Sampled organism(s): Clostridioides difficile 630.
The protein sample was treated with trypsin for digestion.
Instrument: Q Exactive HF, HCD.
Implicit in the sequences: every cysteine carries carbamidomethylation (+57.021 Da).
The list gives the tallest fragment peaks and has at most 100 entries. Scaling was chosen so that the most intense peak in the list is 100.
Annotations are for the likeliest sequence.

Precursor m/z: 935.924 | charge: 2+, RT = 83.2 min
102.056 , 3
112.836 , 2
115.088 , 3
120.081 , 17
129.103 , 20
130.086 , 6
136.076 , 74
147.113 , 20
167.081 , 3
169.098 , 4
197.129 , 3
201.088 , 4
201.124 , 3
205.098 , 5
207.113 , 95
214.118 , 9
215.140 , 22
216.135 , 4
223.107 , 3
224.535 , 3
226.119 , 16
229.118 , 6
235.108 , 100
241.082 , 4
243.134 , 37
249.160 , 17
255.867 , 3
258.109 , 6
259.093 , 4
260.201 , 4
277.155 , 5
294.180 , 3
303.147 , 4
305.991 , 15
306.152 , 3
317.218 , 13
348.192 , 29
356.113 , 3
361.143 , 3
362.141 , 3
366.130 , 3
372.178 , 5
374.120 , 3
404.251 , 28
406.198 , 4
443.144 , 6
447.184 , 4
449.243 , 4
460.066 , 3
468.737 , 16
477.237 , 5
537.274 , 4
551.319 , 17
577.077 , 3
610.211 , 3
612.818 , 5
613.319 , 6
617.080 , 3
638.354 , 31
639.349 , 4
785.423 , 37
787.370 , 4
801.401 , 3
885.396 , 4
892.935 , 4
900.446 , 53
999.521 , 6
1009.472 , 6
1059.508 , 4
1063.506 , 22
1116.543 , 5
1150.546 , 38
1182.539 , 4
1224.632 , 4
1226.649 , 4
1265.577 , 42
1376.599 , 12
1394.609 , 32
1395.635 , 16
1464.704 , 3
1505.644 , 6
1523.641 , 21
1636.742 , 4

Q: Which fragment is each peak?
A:
m/z 102.056: Imm-E
m/z 120.081: Imm-F
m/z 129.103: y1-H2O
m/z 130.086: y1-NH3
m/z 136.076: Imm-Y
m/z 147.113: y1
m/z 207.113: a2
m/z 215.140: LE-CO internal
m/z 235.108: b2
m/z 241.082: EE-H2O internal
m/z 243.134: LE internal
m/z 249.160: YL-CO internal
m/z 259.093: EE internal
m/z 260.201: y2
m/z 277.155: YL internal
m/z 317.218: y3
m/z 348.192: b3
m/z 356.113: EED-H2O internal
m/z 366.130: DSY internal
m/z 372.178: LEE internal
m/z 374.120: EED internal
m/z 404.251: y4
m/z 406.198: YLE internal
m/z 449.243: a4
m/z 477.237: b4
m/z 551.319: y5
m/z 638.354: y6
m/z 785.423: y7
m/z 900.446: y8
m/z 1063.506: y9
m/z 1150.546: y10
m/z 1265.577: y11
m/z 1376.599: y12-H2O
m/z 1394.609: y12
m/z 1505.644: y13-H2O
m/z 1523.641: y13
m/z 1636.742: y14

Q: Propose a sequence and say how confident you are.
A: AYLEEDSYDFSFSGLK (0.99)

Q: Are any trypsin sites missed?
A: No site was missed.

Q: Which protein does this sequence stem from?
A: tRNA N6-adenosine threonylcarbamoyltransferase (tsaD, Q18CP0), residues 203 to 218.

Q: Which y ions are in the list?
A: y1, y2, y3, y4, y5, y6, y7, y8, y9, y10, y11, y12, y13 and y14.